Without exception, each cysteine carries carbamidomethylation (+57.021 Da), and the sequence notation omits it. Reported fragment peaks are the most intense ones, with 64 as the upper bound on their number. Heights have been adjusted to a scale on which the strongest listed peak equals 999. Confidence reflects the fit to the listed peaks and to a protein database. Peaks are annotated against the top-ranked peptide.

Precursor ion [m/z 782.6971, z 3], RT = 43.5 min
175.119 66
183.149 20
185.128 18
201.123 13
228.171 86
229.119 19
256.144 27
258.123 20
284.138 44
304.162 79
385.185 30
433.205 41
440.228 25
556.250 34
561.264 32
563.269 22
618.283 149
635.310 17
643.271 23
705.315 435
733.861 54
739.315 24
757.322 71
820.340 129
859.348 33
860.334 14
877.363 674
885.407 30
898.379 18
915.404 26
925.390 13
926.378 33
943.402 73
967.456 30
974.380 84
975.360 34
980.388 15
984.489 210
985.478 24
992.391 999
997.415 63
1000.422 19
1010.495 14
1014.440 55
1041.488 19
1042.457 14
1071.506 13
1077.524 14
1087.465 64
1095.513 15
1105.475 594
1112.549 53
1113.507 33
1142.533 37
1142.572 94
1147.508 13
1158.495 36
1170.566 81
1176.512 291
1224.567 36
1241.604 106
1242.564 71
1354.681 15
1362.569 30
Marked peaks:
175.12,y1 +R
304.16,y2 +E
433.21,y3 +E
561.26,y4 +Q
618.28,y5 +G
705.32,y6 +S
820.34,y7 +D
877.36,y8 +G
992.39,y9 +D
1105.48,y10 +L
1176.51,y11 +A
228.17,b2 +VK
984.49,b9
1170.57,b10 +W
1241.60,b11 +A
1354.68,b12 +L
859.35,y8-H2O
860.33,y8-NH3
974.38,y9-H2O
975.36,y9-NH3
1087.47,y10-H2O
1158.50,y11-H2O
967.46,b9-NH3
1224.57,b11-NH3
1142.57,a10
185.13,internal AL
201.12,internal LD-CO
229.12,internal LD
256.14,internal PW-CO
258.12,internal WA
284.14,internal PW
385.19,internal PWT
556.25,internal PWTGN
Call: VKPWTGNSNWALDGDSGQEER 99%
Elemental formula: C100H148N30O36
Monoisotopic mass: 2345.0673 Da
Source protein: Heterokaryon incompatibility domain-containing protein (SMACR_00042, A0A8S8ZG63)
Residues: 31-51
Observed mass: 2345.069 Da
Residues the ladder does not order: V1-K2, P3-N9

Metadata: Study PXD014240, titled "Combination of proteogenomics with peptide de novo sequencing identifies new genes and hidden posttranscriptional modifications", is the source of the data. The sample analysed here came from Sordaria macrospora. Sample details: strain: R19027 (wild type); genotype: wild type; genome: PRJNA391581; material: mycelium; time: 7 days; medium: BMM liquid medium; method: trypsin digestion, pH 8. Cleavage enzyme: trypsin.